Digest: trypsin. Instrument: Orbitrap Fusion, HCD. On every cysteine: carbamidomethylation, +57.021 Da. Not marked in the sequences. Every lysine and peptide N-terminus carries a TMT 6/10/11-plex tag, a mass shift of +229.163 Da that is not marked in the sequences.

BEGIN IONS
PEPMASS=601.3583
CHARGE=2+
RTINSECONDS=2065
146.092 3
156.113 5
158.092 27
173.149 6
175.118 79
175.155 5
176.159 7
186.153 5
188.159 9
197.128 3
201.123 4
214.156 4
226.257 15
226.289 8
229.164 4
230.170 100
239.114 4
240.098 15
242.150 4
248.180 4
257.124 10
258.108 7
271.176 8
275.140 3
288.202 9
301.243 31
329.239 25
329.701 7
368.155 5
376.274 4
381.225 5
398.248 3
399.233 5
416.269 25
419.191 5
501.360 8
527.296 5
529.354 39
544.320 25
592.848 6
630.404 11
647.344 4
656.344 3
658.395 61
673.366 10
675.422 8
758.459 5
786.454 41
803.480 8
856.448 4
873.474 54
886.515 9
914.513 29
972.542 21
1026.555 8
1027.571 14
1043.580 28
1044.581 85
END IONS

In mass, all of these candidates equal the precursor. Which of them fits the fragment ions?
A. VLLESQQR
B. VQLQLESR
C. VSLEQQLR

Pick C, VSLEQQLR. Match counts for b and y ions: 3 for A, 3 for B and 11 for C.

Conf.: 99%
Fragment ions:
158.092 → y1-NH3
175.118 → y1
201.123 → internal SL
214.156 → internal QL-CO
230.170 → whole tag
240.098 → internal EQ-H2O
242.150 → internal QL
257.124 → internal QQ
258.108 → internal EQ
271.176 → y2-NH3
288.202 → y2
301.243 → a1
329.239 → b1
398.248 → y3-H2O
399.233 → y3-NH3
416.269 → b2
501.360 → a3
527.296 → y4-NH3
529.354 → b3
544.320 → y4
592.848 → precursor-NH3²⁺
630.404 → a4
658.395 → b4
673.366 → y5
758.459 → a5
786.454 → b5
856.448 → y7-NH3
873.474 → y7
886.515 → a6
914.513 → b6